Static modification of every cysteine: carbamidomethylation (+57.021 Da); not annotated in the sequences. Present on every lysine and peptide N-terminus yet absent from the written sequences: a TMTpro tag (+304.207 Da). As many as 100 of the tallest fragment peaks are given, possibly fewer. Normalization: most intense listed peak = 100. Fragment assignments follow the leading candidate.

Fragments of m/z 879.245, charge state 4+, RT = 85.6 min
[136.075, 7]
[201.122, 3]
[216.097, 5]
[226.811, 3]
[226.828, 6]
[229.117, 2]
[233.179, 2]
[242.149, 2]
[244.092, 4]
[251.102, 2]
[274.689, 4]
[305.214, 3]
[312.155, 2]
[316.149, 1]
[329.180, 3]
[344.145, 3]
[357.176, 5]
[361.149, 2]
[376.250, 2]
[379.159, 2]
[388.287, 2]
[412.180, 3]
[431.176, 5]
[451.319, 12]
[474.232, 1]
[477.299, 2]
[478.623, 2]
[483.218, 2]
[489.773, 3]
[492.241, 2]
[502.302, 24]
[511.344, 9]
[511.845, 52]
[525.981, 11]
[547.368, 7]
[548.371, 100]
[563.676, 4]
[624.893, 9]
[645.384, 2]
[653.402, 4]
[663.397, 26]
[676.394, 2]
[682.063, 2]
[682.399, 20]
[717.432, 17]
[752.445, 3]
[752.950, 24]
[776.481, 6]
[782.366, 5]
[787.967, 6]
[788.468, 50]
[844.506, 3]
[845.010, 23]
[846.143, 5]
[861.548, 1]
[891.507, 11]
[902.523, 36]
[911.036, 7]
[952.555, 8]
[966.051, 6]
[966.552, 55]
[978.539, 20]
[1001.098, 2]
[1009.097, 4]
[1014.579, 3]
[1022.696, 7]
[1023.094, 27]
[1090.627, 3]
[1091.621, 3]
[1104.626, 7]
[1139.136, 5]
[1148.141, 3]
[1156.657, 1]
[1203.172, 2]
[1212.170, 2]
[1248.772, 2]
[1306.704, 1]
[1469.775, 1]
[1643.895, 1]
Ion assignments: imm. Y at 136.075, LS internal at 201.122, SQ internal at 216.097, LD internal at 229.117, QL internal at 242.149, DQ internal at 244.092, YS internal at 251.102, y2++ at 274.689, whole tag at 305.214, LSN(+0.98) internal at 316.149, SQL internal at 329.180, N(+0.98)LD internal at 344.145, LDQ internal at 357.176, YSQ-H2O internal at 361.149, b1 at 376.250, YSQ internal at 379.159, PEGQ internal at 412.180, SN(+0.98)LD internal at 431.176, y1 at 451.319, b2 at 477.299, PEGQA internal at 483.218, y6++ at 489.773, QLYS internal at 492.241, b4++ at 511.845, y2 at 548.371, b6++ at 624.893, y3-H2O at 645.384, b7++ at 653.402, y3 at 663.397, b8++ at 717.432, b9++ at 752.950, y4 at 776.481, b10++ at 788.468, b11++ at 845.010, y5 at 891.507, b12++ at 902.523, b13++ at 966.552, y6 at 978.539, b14-NH3++ at 1014.579, b14++ at 1023.094, y7 at 1091.621, b15++ at 1104.626, b16-H2O++ at 1139.136, b16++ at 1148.141, b17-H2O++ at 1203.172, b17++ at 1212.170, b6 at 1248.772, y9 at 1306.704, y10 at 1469.775
Best candidate: ATLKPEGQAALDQLYSQLSN(+0.98)LDPK - 99%
Mods: deamidation on N20; Elemental formula: C138[13C]21H260N32[15N]6O49; Calculated monoisotopic mass: 3512.9548 Da; Bonds covered: 21 of 23; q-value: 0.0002; Stretches of unproven order: L3-K4, P5-E6

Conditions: Digestion: trypsin. The instrument in this experiment was Orbitrap Fusion Lumos.